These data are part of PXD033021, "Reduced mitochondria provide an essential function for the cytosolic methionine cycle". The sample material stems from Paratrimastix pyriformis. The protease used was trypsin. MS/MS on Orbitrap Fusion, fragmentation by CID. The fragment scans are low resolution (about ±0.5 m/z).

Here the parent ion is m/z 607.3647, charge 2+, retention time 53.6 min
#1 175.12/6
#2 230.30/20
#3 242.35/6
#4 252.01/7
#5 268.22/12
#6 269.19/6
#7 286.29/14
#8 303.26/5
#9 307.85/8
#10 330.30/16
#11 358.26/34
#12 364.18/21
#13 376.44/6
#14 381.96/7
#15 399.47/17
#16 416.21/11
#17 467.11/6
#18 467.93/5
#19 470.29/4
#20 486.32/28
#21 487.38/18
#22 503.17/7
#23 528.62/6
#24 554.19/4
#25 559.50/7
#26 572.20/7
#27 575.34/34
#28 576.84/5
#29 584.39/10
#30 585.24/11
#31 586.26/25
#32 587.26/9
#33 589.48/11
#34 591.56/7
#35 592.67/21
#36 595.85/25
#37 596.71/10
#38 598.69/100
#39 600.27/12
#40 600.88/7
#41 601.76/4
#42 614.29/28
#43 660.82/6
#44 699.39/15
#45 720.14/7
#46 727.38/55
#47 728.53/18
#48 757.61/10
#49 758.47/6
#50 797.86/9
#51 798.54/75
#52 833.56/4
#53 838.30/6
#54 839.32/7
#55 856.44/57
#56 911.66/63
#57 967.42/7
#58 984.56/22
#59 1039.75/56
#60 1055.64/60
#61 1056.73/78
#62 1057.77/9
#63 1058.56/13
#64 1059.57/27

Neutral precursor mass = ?
1212.715 Da, from (m/z − 1.00728) × 2.

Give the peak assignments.
598.69  parent-H2O++
798.54  b5
911.66  b6
856.44  y7
1039.75  b7
727.38  b4
358.26  b1
614.29  b3
486.32  b2
586.26  a3
487.38  y4
728.53  y6
330.30  a1
286.29  y2-NH3
416.21  y3
175.12  y1
303.26  y2
470.29  y4-NH3

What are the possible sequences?
(tmt)-QQQLALQR
ID confidence: confident, 99%

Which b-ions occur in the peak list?
b1, b2, b3, b4, b5, b6 and b7.